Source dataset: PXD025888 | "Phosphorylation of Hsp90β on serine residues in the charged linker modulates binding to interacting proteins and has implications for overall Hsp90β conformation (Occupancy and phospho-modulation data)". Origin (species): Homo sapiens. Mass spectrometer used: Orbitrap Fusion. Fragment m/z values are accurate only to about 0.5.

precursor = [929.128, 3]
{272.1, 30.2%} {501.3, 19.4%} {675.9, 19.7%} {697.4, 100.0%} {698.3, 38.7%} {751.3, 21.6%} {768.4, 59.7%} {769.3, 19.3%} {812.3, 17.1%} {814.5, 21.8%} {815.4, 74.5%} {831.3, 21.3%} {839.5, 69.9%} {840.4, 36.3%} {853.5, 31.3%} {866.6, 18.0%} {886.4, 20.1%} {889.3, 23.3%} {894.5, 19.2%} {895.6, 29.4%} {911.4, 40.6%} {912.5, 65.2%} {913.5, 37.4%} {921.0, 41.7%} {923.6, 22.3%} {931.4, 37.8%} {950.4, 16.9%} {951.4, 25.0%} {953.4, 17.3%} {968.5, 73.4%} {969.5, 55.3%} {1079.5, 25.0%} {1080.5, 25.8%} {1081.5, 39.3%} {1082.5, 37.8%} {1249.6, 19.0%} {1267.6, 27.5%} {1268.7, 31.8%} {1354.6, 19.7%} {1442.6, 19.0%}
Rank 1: unknown
Observed mass: 2784.362 Da